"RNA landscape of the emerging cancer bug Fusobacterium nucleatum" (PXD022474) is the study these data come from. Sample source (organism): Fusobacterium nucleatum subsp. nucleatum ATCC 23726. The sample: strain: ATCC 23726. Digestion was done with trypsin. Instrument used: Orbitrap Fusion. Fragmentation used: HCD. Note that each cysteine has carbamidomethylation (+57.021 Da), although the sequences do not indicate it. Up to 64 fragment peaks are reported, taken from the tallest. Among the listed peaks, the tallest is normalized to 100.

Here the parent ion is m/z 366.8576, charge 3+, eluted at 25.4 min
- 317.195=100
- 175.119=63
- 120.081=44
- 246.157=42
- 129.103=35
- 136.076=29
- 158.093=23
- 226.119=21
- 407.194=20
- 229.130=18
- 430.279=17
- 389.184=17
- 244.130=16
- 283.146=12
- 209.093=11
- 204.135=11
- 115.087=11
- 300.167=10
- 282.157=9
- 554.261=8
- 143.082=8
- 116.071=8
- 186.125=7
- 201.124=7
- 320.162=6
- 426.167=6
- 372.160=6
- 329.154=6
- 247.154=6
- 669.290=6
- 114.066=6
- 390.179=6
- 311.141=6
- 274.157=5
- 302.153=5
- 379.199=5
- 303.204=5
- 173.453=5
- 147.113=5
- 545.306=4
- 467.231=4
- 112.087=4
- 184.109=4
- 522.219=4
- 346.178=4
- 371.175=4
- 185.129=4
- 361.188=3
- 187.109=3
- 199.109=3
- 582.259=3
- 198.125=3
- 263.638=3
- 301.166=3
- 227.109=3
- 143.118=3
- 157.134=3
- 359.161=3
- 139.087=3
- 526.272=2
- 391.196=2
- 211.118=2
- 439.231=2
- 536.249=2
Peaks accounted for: 317.195 = y3; 175.119 = y1; 120.081 = Imm-F; 246.157 = y2; 136.076 = Imm-Y; 158.093 = y1-NH3; 226.119 = b2-H2O; 407.194 = b3; 229.130 = y2-NH3; 430.279 = y4; 389.184 = b3-H2O; 244.130 = b2; 283.146 = internal YF-CO; 115.087 = internal AA-CO; 300.167 = y3-NH3; 554.261 = b4; 143.082 = internal AA; 426.167 = internal YFD; 669.290 = b5; 311.141 = internal YF; 379.199 = a3; 545.306 = y5; 112.087 = Imm-R-NH3; 185.129 = internal IA; 157.134 = internal IA-CO; 526.272 = a4; 536.249 = b4-H2O
Best candidate: DKYFDIAAR (0.99)
Modifications: none; Molecular formula: C50H75N13O15; Calculated mass: 1097.5506 Da; Explained intensity: 71%; From protein: YARHG domain-containing protein (HMPREF0397_1238, D5RDF3); Organism: Fusobacterium nucleatum; Precursor neutral mass: 1097.551 Da; Order not fixed by the main ion series: D1-K2